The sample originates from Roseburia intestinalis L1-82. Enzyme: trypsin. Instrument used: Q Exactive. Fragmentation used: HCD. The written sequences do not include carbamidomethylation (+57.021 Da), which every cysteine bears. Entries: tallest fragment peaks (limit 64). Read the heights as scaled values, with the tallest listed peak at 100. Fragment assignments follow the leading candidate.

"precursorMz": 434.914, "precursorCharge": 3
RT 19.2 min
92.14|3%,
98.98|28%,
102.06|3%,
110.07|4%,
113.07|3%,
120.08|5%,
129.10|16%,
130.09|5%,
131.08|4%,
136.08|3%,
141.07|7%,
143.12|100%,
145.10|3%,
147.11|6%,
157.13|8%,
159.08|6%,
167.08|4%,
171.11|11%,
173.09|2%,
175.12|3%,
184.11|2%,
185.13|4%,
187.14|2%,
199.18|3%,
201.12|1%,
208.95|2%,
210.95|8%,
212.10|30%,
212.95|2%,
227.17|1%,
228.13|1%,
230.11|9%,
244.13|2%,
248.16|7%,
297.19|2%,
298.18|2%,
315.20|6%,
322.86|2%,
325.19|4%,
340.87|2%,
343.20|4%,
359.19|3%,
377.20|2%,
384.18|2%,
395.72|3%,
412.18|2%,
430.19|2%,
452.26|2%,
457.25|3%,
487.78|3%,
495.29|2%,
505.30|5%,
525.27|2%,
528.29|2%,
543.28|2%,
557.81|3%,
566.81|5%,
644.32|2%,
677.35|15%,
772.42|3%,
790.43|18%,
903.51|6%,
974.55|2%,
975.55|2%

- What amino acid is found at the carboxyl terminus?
  K, that is, lysine.

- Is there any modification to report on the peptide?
  No.

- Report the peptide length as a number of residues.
  Residue count: 13.

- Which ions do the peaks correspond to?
  147.11 [y1], 248.16 [y2], 377.20 [y3], 505.30 [y4], 677.35 [y6], 790.43 [y7], 395.72 [y7++], 903.51 [y8], 452.26 [y8++], 974.55 [y9], 487.78 [y9++], 566.81 [y11++], 171.11 [b2], 228.13 [b3], 528.29 [b11++], 129.10 [y1-H2O], 130.09 [y1-NH3], 359.19 [y3-H2O], 772.42 [y7-H2O], 557.81 [y11-H2O++], 495.29 [b6-H2O], 143.12 [a2], 131.08 [int. GT-CO], 141.07 [int. GT-H2O], 145.10 [int. TA-CO], 157.13 [int. AI-CO], 159.08 [int. GT], 173.09 [int. TA], 185.13 [int. AI], 199.18 [int. IL-CO], 212.10 [int. GTA-H2O], 227.17 [int. IL], 230.11 [int. GTA], 244.13 [int. DK], 343.20 [int. IGTA], 430.19 [int. GDKE], 102.06 [immonium E], 975.55 [y9 isotope]

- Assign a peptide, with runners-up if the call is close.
  GIGTAILGDKETK (confidence 0.99)